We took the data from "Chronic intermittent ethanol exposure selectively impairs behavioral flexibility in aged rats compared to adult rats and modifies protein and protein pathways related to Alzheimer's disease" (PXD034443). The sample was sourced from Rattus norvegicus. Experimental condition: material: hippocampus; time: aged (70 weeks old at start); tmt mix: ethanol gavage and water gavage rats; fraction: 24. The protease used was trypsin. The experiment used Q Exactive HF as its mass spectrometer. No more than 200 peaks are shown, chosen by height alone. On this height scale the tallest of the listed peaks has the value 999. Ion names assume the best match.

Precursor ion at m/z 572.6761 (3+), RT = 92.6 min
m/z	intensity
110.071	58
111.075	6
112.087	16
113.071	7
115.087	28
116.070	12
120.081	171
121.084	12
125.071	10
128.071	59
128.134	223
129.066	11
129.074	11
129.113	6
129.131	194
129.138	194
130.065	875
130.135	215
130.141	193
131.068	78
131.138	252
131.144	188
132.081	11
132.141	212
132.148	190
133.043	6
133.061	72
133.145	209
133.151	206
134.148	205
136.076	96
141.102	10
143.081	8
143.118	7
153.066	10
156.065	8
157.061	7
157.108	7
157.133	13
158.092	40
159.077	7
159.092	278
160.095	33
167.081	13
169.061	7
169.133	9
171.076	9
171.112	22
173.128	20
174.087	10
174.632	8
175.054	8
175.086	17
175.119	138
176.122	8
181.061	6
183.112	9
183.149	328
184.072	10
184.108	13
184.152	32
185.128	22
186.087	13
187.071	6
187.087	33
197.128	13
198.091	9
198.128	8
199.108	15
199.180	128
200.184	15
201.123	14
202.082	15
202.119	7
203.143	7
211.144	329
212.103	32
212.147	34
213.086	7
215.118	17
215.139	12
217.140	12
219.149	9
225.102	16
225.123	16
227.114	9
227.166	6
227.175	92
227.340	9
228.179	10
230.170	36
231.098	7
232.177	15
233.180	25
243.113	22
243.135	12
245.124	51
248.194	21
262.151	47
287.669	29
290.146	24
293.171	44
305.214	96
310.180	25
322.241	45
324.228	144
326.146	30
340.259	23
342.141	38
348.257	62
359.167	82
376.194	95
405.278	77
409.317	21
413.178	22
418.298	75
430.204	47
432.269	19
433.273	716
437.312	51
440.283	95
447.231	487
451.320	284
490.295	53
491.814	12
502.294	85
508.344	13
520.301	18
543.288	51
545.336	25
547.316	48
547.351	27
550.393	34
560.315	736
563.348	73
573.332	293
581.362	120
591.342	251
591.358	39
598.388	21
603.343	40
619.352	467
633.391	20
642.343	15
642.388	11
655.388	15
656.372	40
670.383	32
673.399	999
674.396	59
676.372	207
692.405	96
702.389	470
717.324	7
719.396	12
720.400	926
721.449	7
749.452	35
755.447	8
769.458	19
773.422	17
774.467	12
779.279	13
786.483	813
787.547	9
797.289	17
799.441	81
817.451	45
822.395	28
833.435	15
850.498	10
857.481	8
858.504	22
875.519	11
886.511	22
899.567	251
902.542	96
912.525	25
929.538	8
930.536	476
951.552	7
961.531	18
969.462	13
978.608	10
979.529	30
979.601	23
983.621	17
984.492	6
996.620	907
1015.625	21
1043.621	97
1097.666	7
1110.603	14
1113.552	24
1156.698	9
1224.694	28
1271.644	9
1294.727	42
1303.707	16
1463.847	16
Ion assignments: 175.12 = y1, 262.15 = y2, 376.19 = y3, 447.23 = y4, 560.32 = y5, 673.40 = y6, 786.48 = y7, 899.57 = y8, 996.62 = y9, 1097.67 = y10, 433.27 = b1, 619.35 = b2, 720.40 = b3, 817.45 = b4, 930.54 = b5, 1043.62 = b6, 1156.70 = b7, 157.11 = y1-H2O, 158.09 = y1-NH3, 245.12 = y2-NH3, 359.17 = y3-NH3, 430.20 = y4-NH3, 543.29 = y5-NH3, 655.39 = y6-H2O, 656.37 = y6-NH3, 769.46 = y7-NH3, 978.61 = y9-H2O, 979.60 = y9-NH3, 702.39 = b3-H2O, 799.44 = b4-H2O, 912.53 = b5-H2O, 405.28 = a1, 591.36 = a2, 692.41 = a3, 902.54 = a5, 1015.63 = a6, 858.50 = p²⁺, 157.13 = LA-CO internal, 171.11 = TP-CO internal, 174.09 = NS-CO internal, 183.15 = PL-CO internal, 184.07 = NS-H2O internal, 185.13 = LA internal, 186.09 = AN internal, 199.11 = TP internal, 199.18 = LI-CO internal, 202.08 = NS internal, 211.14 = PL internal, 227.18 = LI internal, 324.23 = PLI internal, 340.26 = LII internal, 437.31 = PLII internal, 550.39 = PLIIL internal, 112.09 = R-NH3 immonium, 129.11 = R immonium, 159.09 = W immonium, 305.21 = whole tag, 128.13 = reporter, 129.13 = reporter, 129.14 = reporter, 130.14 = reporter, 130.14 = reporter, 131.14 = reporter, 131.14 = reporter, 132.14 = reporter, 132.15 = reporter, 133.15 = reporter, 133.15 = reporter, 134.15 = reporter, 160.10 = W immonium iso1, 176.12 = y1 iso1, 184.15 = PL-CO internal iso1, 200.18 = LI-CO internal iso1, 212.15 = PL internal iso1, 228.18 = LI internal iso1
Peptide: [+304.2071]-QWTPLIILANSR
Estimated confidence: high, 99%
Modifications: a TMTpro tag on the N-terminus
Elemental formula: C73[13C]7H131N19[15N]2O20
Calculated mass: 1715.0055 Da
Precursor mass error: +0.6 ppm
Share of listed intensity explained: 73%
Bond coverage: 11 of 11
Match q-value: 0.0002
Observed mass: 1715.006 Da
Residues whose order the peaks leave open: none